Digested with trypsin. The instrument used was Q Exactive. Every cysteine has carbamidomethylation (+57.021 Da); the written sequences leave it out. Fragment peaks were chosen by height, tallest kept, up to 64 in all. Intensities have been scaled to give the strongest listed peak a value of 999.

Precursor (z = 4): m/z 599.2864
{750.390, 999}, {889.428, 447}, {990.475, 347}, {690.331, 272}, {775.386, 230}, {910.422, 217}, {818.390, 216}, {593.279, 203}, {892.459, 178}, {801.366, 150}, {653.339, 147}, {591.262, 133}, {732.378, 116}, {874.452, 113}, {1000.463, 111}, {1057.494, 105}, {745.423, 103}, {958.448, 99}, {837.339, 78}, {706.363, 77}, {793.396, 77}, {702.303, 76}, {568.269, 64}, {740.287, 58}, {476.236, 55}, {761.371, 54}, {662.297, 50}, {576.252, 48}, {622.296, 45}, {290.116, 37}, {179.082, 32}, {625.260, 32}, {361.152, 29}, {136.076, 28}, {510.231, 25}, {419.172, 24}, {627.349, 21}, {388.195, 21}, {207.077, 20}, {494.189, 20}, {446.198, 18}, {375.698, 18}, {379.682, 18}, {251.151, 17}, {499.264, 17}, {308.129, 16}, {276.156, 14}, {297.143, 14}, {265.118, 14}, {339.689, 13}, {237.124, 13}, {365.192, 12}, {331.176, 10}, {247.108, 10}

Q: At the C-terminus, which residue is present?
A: Lysine (K)

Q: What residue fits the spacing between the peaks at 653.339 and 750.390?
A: Gap of 97.051 observed, consistent with residue mass 97.053 for proline (P).

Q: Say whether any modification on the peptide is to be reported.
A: No reportable modification.

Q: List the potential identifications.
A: LHNNNISVVGSSDFCPPGHNTK
Estimated confidence: almost certain, 99%
Could also be: nothing close

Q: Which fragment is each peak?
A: b(2) 251.15; b(5)(2+) 297.14; b(3) 365.19; y(7)(2+) 375.70; b(7)-H2O(2+) 388.20; y(4) 499.26; b(5)-NH3 576.25; b(5) 593.28; y(6) 653.34; y(13)(2+) 702.30; b(6) 706.36; y(7)-H2O 732.38; y(7) 750.39; b(7)-H2O 775.39; b(7) 793.40; y(15)(2+) 801.37; b(8)-H2O 874.45; b(8) 892.46; y(8) 910.42; y(18)(2+) 958.45; y(9) 1057.49

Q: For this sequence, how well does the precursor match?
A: theoretical_mz=599.2868; error=-0.7 ppm.

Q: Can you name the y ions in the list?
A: y4, y6, y7, y8, y9, y13, y15 and y18.